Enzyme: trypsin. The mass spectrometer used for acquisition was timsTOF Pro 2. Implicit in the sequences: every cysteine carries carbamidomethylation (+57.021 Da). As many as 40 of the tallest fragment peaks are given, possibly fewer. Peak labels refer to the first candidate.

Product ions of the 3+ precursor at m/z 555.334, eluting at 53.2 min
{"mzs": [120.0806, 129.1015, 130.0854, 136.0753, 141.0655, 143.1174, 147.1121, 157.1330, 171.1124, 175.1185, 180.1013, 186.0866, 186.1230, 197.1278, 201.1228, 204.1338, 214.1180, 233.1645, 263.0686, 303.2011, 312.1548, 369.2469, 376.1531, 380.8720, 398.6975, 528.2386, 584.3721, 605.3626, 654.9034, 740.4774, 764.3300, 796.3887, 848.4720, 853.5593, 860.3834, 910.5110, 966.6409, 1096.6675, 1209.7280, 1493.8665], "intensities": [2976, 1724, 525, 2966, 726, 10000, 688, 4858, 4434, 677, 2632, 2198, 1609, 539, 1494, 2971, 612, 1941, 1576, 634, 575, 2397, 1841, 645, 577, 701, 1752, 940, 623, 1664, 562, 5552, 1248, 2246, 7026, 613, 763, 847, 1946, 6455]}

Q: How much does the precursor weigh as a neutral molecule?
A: It comes to 1662.980 Da, via (m/z − 1.00728) × 3.

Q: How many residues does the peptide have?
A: Its length is 16 residues.

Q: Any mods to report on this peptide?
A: No, none.

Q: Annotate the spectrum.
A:
m/z 129.1015: y1-H2O
m/z 130.0854: y1-NH3
m/z 143.1174: a2
m/z 147.1121: y1
m/z 171.1124: b2
m/z 186.0866: int. AN
m/z 186.1230: y2-H2O
m/z 204.1338: y2
m/z 214.1180: int. NV
m/z 303.2011: y3
m/z 584.3721: y6
m/z 605.3626: y11^2
m/z 654.9034: y12^2
m/z 740.4774: y7
m/z 853.5593: y8
m/z 966.6409: y9
m/z 1209.7280: y11
m/z 1493.8665: y14

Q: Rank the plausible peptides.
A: AVANVNEIIRPALVGK
Confidence: confident, 99%

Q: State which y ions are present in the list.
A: y1, y2, y3, y6, y7, y8, y9, y11, y12 and y14.

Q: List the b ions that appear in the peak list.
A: b2.